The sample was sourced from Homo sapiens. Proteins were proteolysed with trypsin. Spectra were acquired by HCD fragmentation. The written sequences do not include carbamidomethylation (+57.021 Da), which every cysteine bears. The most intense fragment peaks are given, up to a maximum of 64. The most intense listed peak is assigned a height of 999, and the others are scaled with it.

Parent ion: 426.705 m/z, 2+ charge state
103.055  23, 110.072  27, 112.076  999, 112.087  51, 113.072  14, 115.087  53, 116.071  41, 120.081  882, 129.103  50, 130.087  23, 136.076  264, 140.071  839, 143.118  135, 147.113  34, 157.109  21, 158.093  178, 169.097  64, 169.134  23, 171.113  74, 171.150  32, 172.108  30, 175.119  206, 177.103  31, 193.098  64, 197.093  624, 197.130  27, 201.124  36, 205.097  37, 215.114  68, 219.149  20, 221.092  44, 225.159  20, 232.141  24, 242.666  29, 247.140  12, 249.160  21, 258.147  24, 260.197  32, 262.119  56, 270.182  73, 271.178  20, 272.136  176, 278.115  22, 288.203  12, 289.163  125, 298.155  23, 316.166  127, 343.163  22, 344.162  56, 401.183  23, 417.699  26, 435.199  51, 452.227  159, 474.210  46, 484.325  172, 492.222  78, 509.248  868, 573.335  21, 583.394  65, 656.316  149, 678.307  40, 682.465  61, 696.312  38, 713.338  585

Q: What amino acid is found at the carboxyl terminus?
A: R = arginine.

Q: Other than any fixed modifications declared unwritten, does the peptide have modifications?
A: Yes: acetylation on the N-terminus.

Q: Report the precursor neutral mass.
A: Neutral mass: 851.395 Da; formula: (m/z − 1.00728) × 2.

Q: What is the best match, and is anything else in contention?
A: (+42.01)-PGFGYGGR
Confidence: 99%
Also possible: none

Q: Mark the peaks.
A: 175.12 -> y1+ | 232.14 -> y2+ | 289.16 -> y3+ | 452.23 -> y4+ | 509.25 -> y5+ | 656.32 -> y6+ | 713.34 -> y7+ | 140.07 -> b1+ | 197.09 -> b2+ | 344.16 -> b3+ | 401.18 -> b4+ | 157.11 -> y1-H2O+ | 158.09 -> y1-NH3+ | 215.11 -> y2-NH3+ | 272.14 -> y3-NH3+ | 435.20 -> y4-NH3+ | 492.22 -> y5-NH3+ | 696.31 -> y7-NH3+ | 112.08 -> a1+ | 169.10 -> a2+ | 316.17 -> a3+ | 417.70 -> parent-H2O++ | 177.10 -> int. GF-CO | 193.10 -> int. GY-CO | 205.10 -> int. GF | 221.09 -> int. GY | 262.12 -> int. GFG | 278.12 -> int. GYG | 112.09 -> imm R-NH3 | 120.08 -> imm F | 136.08 -> imm Y

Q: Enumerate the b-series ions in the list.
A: b1, b2, b3 and b4.